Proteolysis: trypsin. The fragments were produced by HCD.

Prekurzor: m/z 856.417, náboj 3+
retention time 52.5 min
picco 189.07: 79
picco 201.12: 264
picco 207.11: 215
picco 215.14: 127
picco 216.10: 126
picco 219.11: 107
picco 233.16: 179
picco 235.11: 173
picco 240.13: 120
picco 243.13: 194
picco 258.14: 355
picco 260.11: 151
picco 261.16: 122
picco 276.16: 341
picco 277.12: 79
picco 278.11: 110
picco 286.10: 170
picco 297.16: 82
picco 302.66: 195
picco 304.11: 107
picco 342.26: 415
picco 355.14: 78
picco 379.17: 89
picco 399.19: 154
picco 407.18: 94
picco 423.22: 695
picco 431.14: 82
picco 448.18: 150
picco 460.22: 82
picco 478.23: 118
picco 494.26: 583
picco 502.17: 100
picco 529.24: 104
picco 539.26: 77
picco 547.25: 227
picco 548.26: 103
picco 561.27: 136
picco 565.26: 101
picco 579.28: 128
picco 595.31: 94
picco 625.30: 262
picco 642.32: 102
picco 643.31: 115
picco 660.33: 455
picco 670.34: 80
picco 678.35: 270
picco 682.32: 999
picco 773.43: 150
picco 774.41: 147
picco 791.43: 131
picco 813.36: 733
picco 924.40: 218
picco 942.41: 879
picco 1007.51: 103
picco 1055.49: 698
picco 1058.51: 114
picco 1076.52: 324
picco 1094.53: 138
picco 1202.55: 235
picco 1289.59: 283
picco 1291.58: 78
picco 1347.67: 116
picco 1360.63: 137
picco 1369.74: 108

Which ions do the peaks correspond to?
276.16 is y_2+, 423.22 is y_3+, 494.26 is y_4+, 625.30 is y_5+, 682.32 is y_6+, 813.36 is y_7+, 942.41 is y_8+, 1055.49 is y_9+, 1202.55 is y_10+, 1289.59 is y_11+, 1360.63 is y_12+, 201.12 is b_2+, 478.23 is b_4+, 579.28 is b_5+, 678.35 is b_6+, 791.43 is b_7+, 1007.51 is b_9+, 1094.53 is b_10+, 258.14 is y_2-H2O+, 924.40 is y_8-H2O+, 460.22 is b_4-H2O+, 561.27 is b_5-H2O+, 660.33 is b_6-H2O+, 773.43 is b_7-H2O+, 774.41 is b_7-NH3+, 1076.52 is b_10-H2O+, 1347.67 is b_13-H2O+, 189.07 is internal MG, 207.11 is internal SF-CO, 215.14 is internal LT, 216.10 is internal NT, 219.11 is internal AF, 233.16 is internal FL-CO, 235.11 is internal SF, 243.13 is internal LE, 260.11 is internal GMA, 261.16 is internal FL, 277.12 is internal FE, 278.11 is internal YN, 286.10 is internal TDS-H2O, 304.11 is internal TDS, 407.18 is internal GMAF

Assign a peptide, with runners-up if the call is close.
LSYNTVLTDSLASFLEMGMAFEK (confident)

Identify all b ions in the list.
b2, b4, b5, b6, b7, b9 and b10.

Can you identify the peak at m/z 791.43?
The identity of the m/z 791.43 peak is b_7+: the first 7 residues (LSYNTVL), charge 1+.

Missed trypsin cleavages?
There are none.